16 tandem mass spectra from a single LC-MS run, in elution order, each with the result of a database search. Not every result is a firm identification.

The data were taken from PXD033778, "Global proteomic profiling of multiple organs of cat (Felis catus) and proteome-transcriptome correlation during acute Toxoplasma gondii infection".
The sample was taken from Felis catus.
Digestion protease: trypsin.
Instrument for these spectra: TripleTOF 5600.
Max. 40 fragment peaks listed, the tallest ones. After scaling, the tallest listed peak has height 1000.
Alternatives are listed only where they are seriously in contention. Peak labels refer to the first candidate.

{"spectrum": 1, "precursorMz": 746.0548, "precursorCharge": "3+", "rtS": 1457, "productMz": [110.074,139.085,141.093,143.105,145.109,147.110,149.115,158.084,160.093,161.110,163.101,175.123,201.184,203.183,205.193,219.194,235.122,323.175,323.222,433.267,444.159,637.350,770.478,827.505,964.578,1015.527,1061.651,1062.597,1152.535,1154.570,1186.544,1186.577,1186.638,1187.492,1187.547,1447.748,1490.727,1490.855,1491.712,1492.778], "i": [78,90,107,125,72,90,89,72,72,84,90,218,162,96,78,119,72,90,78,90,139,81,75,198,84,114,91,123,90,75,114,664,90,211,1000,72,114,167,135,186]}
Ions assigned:
- y8, 827.505
- b6, 1015.527
- b1, 433.267
- y9, 964.578
- b3, 637.350
- imm. H, 110.074
- y7, 770.478
Top candidate: (itraq8)-QGFSYQC(cam)PHGQVVVAVR (confidence 90%)
Calculated monoisotopic mass: 2235.1526 Da
Protein's organism: Felis catus
Order not fixed by the main ion series: G2-F3, S4-Q6, C7-P8, Q11-R17

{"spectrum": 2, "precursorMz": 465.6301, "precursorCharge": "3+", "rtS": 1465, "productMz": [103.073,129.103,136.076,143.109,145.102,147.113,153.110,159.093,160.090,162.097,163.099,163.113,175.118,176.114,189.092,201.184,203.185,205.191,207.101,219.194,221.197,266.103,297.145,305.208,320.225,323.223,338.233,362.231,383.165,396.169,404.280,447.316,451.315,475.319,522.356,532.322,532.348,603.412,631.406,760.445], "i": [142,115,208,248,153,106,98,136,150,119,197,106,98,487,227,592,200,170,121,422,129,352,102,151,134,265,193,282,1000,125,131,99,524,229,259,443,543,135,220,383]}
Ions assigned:
- b3, 532.348
- y1, 451.315
- b5, 760.445
- b1, 362.231
- y2, 522.356
- b2, 475.319
- b4, 631.406
- a4, 603.412
- a2, 447.316
Top candidate: (itraq8)-GLGVEIAK(itraq8) (confidence 99%)
Calculated monoisotopic mass: 1393.8754 Da
Order not fixed by the main ion series: none

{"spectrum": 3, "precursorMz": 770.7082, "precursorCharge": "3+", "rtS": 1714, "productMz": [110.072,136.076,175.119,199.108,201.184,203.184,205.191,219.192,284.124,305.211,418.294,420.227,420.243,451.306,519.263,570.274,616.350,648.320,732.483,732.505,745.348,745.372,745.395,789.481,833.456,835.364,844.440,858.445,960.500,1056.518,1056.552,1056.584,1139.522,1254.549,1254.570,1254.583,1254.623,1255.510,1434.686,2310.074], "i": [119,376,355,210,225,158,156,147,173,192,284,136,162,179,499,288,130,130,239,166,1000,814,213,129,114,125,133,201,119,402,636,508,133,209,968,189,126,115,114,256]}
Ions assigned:
- b8, 1254.570
- y6, 745.372
- y9, 1056.552
- y4, 519.263
- imm. Y, 136.076
- y1, 175.119
- b7^2, 570.274
- internal-PT, 199.108
- y7, 858.445
- cleaved tag, 305.211
- internal-PEG, 284.124
- b1, 420.243
- b5-NH3, 844.440
- y5, 648.320
- b10-H2O, 1434.686
Top candidate: (itraq8)-DRGPMYDDPTLPEGWTR (confidence 99%)
Calculated monoisotopic mass: 2309.1053 Da
Protein's organism: Felis catus
Order not fixed by the main ion series: R2-D7, P9-T10, G14-T16

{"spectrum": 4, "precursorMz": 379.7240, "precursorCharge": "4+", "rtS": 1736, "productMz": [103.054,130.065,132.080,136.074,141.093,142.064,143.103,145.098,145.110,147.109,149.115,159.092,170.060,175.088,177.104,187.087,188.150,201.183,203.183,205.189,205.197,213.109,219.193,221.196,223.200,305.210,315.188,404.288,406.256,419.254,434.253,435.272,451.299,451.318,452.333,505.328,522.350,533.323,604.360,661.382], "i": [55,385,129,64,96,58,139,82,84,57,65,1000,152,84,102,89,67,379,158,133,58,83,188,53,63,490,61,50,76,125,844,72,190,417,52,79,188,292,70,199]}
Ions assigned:
- imm. W, 159.092
- b1, 434.253
- cleaved tag, 305.210
- y1, 451.318
- b2, 533.323
- b4, 661.382
- y2, 522.350
- a2, 505.328
- a1, 406.256
- b3, 604.360
Top candidate: (itraq8)-EVAGFWAK(itraq8) (confidence 98%)
Calculated monoisotopic mass: 1514.8707 Da
Protein's organism: Felis catus
Order not fixed by the main ion series: F5-W6

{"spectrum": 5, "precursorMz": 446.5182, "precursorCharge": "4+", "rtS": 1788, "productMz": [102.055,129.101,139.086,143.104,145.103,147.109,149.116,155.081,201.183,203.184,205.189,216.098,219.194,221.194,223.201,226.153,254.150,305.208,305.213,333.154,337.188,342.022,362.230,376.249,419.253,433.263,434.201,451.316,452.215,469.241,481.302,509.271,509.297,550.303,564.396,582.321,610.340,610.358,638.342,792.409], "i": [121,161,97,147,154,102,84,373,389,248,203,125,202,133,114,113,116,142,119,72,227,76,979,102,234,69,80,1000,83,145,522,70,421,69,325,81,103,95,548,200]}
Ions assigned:
- y1, 451.316
- b1, 362.230
- b3, 638.342
- a2, 481.302
- b2, 509.297
- internal-PG, 155.081
- y2, 564.396
- b5, 792.409
- cleaved tag, 305.208
- internal-TN, 216.098
- imm. E, 102.055
- internal-PGV, 254.150
- a3, 610.340
- internal-PGVTNI, 582.321
Top candidate: (itraq8)-GFEPGVTNILK(itraq8) (confidence 99%)
Calculated monoisotopic mass: 1782.0501 Da
Protein's organism: Felis catus
Order not fixed by the main ion series: P4-G5, V6-I9

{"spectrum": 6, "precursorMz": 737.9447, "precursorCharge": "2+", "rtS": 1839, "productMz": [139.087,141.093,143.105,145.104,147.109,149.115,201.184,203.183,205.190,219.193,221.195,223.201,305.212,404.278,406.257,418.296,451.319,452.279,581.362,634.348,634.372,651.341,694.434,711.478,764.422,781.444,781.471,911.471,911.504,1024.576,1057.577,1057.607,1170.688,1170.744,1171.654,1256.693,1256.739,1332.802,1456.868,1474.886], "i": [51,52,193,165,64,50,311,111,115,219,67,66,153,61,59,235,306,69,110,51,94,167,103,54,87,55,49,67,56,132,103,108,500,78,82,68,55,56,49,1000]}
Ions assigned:
- prec, 1474.886
- y1, 451.319
- b1, 418.296
- cleaved tag, 305.212
- b6, 1024.576
- b2, 581.362
- y6, 1057.607
- b3, 694.434
- y4-NH3, 764.422
- y4, 781.444
- b4, 781.471
Top candidate: (itraq8)-IYLSGWK(itraq8) (confidence 98%)
Calculated monoisotopic mass: 1473.8805 Da
Protein's organism: Felis catus
Order not fixed by the main ion series: G5-W6

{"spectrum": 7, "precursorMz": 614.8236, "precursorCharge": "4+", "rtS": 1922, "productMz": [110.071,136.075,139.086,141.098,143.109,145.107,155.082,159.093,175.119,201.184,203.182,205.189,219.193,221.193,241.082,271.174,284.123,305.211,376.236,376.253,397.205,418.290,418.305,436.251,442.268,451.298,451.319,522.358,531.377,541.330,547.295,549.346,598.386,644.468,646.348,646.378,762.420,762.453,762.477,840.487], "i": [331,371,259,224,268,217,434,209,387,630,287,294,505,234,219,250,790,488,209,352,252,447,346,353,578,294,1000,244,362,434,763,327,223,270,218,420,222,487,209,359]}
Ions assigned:
- y4, 547.295
- b1, 442.268
- cleaved tag, 305.211
- b2, 541.330
- y5, 646.378
- y1, 175.119
- b5, 840.487
- imm. H, 110.071
- b2^2, 271.174
Top candidate: (itraq8)-HVLEGLQEVQEEDVPFQR (confidence 90%)
Calculated monoisotopic mass: 2455.2650 Da
Protein's organism: Felis catus
Order not fixed by the main ion series: L3-G5, L6-D13, P15-Q17

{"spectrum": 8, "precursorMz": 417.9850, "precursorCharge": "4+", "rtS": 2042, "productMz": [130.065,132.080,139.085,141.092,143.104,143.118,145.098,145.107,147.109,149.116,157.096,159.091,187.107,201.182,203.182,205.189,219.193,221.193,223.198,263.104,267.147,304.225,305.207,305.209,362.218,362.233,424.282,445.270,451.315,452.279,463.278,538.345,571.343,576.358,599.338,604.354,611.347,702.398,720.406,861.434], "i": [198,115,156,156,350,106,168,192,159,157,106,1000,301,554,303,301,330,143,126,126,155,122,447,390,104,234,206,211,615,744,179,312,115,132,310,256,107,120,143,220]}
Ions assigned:
- b1, 452.279
- y1, 451.315
- b2, 599.338
- b4, 861.434
- a1, 424.282
Top candidate: (itraq8)-FFFDVGSNK(itraq8) (confidence 99%)
Calculated monoisotopic mass: 1667.9133 Da
Protein's organism: Felis catus
Order not fixed by the main ion series: F3-D4, V5-N8

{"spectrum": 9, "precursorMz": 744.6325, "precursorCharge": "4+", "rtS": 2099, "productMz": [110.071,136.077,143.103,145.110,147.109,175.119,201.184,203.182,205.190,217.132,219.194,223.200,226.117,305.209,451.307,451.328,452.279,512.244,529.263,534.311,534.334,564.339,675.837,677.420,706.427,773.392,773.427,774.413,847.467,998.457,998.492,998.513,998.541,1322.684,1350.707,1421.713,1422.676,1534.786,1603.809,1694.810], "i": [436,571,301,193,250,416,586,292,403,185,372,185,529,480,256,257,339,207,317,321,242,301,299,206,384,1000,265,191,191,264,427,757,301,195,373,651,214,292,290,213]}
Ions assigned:
- y7, 773.392
- y9, 998.513
- b10, 1421.713
- imm. Y, 136.077
- internal-QP, 226.117
- cleaved tag, 305.209
- imm. H, 110.071
- y1, 175.119
- b2, 534.311
- y5, 529.263
- b9^2, 675.837
- b11, 1534.786
- b12, 1694.810
- y5-NH3, 512.244
- b5-H2O, 847.467
Top candidate: (itraq8)-TQPFSHYGQALC(cam)VALPQPFPAGER (confidence 90%)
Calculated monoisotopic mass: 2974.5067 Da
Protein's organism: Felis catus
Order not fixed by the main ion series: T1-Q2, P3-Q9, V13-L15, P16-Q17, P18-F19, P20-E23

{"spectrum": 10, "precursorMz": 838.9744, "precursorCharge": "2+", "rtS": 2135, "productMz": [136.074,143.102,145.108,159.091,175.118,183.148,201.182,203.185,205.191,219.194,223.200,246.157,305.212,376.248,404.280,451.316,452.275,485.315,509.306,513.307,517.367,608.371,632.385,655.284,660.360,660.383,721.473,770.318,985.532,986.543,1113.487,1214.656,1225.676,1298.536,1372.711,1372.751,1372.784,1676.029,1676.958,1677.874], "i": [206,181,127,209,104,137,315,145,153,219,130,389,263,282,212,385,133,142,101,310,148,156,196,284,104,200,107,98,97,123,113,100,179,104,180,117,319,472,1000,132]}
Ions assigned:
- prec, 1676.958
- y1, 451.316
- cleaved tag, 305.212
- y8, 1225.676
- b3, 608.371
- b1, 452.275
- b2, 509.306
Top candidate: (itraq8)-FGVLFQDDK(itraq8) (confidence 90%)
Calculated monoisotopic mass: 1675.9395 Da
Protein's organism: Felis catus
Order not fixed by the main ion series: L4-D8

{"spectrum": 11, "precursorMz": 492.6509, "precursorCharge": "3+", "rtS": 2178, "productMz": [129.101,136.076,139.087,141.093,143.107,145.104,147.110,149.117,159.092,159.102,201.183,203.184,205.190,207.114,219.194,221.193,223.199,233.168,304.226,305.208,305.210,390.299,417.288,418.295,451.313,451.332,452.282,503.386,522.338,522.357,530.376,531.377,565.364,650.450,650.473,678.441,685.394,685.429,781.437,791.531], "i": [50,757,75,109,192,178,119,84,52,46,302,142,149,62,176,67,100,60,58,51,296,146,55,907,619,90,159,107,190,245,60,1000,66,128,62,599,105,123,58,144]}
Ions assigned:
- b2, 531.377
- b1, 418.295
- imm. Y, 136.076
- y1, 451.313
- b3, 678.441
- cleaved tag, 305.210
- y2, 522.357
- a1, 390.299
- b4, 791.531
- a3, 650.450
- y3, 685.429
- a2, 503.386
Top candidate: (itraq8)-ILFIYAK(itraq8) (confidence 99%)
Calculated monoisotopic mass: 1474.9373 Da
Protein's organism: Felis catus
Order not fixed by the main ion series: none

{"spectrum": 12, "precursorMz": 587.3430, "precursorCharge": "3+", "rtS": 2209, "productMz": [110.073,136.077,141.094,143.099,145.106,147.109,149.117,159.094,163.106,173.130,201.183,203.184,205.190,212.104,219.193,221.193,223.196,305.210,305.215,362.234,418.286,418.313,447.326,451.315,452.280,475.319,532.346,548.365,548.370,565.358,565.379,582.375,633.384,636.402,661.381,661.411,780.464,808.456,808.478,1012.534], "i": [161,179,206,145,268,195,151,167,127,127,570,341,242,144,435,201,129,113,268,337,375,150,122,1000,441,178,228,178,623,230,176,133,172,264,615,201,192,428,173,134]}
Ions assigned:
- y1, 451.315
- y2, 548.370
- b4, 661.381
- b5, 808.456
- b1, 362.234
- cleaved tag, 305.215
- b3, 532.346
- b2, 475.319
- a4, 633.384
- b7, 1012.534
- a2, 447.326
Top candidate: (itraq8)-GIGEFFGLSPK(itraq8) (confidence 99%)
Calculated monoisotopic mass: 1759.0130 Da
Protein's organism: Felis catus
Order not fixed by the main ion series: F6-G7, L8-S9

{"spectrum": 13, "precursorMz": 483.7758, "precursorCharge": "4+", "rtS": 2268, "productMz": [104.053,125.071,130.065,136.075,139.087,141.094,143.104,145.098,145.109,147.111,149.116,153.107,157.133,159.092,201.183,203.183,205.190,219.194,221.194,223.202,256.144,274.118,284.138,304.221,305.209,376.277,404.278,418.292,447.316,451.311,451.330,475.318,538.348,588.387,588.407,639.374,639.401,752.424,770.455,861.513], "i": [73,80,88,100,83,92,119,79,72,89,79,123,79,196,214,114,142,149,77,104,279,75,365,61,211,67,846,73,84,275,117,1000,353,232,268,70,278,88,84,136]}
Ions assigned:
- b2, 475.318
- b1, 404.278
- internal-PW, 284.138
- y2, 538.348
- internal-PW-CO, 256.144
- y3, 639.401
- y1, 451.311
- b3, 588.407
- cleaved tag, 305.209
- imm. W, 159.092
- b6-H2O, 861.513
- y4-H2O, 752.424
- a2, 447.316
- imm. M, 104.053
Top candidate: (itraq8)-VAIFGSPWMTSK(itraq8) (confidence 99%)
Calculated monoisotopic mass: 1931.0800 Da
Protein's organism: Felis catus
Order not fixed by the main ion series: F4-M9

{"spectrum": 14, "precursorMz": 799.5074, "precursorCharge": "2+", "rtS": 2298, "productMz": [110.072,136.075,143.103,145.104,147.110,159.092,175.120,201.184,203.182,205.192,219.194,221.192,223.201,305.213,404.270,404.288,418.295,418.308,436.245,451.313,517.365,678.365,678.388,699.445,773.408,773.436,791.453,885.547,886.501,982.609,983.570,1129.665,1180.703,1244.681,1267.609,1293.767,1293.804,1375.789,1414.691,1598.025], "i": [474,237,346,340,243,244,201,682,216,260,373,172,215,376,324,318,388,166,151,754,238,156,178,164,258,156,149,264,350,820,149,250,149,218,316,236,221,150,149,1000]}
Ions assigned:
- prec, 1598.025
- y6, 982.609
- y1, 451.313
- cleaved tag, 305.213
- b1, 404.288
- b2, 517.365
Top candidate: (itraq8)-VIVM(ox)LTGLK(itraq8) (confidence 60%)

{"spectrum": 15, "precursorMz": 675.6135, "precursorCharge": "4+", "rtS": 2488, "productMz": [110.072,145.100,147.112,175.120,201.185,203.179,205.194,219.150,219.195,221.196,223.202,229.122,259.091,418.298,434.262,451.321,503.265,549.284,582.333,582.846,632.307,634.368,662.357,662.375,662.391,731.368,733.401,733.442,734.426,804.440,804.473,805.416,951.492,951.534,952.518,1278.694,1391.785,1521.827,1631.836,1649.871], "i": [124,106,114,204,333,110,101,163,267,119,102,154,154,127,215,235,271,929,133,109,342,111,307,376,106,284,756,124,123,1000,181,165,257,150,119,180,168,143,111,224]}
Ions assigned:
- b5, 804.440
- b2, 549.284
- b4, 733.401
- b3, 662.375
- y5, 632.307
- y6, 731.368
- y4, 503.265
- b6, 951.492
- y11, 1649.871
- b1, 434.262
- y1, 175.120
- y8, 1278.694
- y9, 1391.785
- y7^2, 582.333
- a3, 634.368
- y11-H2O, 1631.836
Top candidate: (itraq8)-EDLAAFVEELDK(itraq8)VEAQER (confidence 99%)
Calculated monoisotopic mass: 2698.4275 Da
Protein's organism: Felis catus
Order not fixed by the main ion series: A15-E17

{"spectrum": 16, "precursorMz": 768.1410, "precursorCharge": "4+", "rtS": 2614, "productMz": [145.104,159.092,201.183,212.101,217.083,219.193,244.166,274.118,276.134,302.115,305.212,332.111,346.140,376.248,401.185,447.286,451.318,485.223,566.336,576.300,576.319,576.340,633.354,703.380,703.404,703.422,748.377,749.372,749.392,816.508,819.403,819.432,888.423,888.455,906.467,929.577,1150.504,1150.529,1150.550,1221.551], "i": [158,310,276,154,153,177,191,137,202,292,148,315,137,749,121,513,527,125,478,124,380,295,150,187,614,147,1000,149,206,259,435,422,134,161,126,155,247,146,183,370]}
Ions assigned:
- b5, 748.377
- b1, 376.248
- y3, 703.404
- y1, 451.318
- b2, 447.286
- y2, 566.336
- b6, 819.403
- b10, 1221.551
- internal-SED, 332.111
- imm. W, 159.092
- b3, 576.340
- internal-DW, 302.115
- internal-FQ, 276.134
- y5, 929.577
- internal-SE, 217.083
- b4, 633.354
- cleaved tag, 305.212
- b9, 1150.529
- internal-DW-CO, 274.118
- b7-H2O, 888.423
- internal-VDW, 401.185
Top candidate: (itraq8)-AAEGDASEDALMVDWFQLIHDK(itraq8) (confidence 99%)
Calculated monoisotopic mass: 3068.5375 Da
Protein's organism: Felis catus
Order not fixed by the main ion series: S7-D9, L11-Q17